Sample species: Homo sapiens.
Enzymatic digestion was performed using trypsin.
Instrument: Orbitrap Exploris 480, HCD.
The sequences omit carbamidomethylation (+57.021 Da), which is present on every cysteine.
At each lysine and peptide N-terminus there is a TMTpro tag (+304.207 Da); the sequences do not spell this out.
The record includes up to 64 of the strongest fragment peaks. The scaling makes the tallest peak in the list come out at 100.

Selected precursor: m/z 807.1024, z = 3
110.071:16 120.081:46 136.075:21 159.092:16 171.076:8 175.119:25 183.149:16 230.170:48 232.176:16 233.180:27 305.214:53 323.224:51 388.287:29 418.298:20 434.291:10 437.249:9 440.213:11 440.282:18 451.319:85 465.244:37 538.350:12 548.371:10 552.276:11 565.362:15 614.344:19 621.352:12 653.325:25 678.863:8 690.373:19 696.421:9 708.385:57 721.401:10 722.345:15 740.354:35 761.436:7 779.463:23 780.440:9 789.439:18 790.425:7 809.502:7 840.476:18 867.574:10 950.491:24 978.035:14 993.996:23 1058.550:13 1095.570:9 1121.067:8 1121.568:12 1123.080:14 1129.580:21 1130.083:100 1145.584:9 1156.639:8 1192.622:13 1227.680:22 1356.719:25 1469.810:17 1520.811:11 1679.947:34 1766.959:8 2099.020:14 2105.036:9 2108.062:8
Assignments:
451.319: y1
867.574: y4
434.291: y4^2
1156.639: y6
1227.680: y7
614.344: y7^2
1356.719: y8
678.863: y8^2
1469.810: y9
1679.947: y11
840.476: y11^2
1766.959: y12
978.035: y14^2
465.244: b1
552.276: b2
653.325: b3
740.354: b4
950.491: b6
1192.622: b8
722.345: b4-18
437.249: a1
120.081: imm F
305.214: cleaved tag
Putative peptide: CSTSPLLEACEFLRK
Estimated probability: 99%
Formula: C93[13C]14H177N23[15N]4O31S2 | Calculated monoisotopic mass: 2418.2896 Da | Precursor error: -1.8 ppm | Explained intensity: 41% | Backbone bonds with an ion: 10 of 14 | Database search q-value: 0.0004 | Protein match: Lactotransferrin (LTF, P02788) | Observed mass: 2418.285 Da | Order taken from the database: P5-L6, C10-E11, F12-R14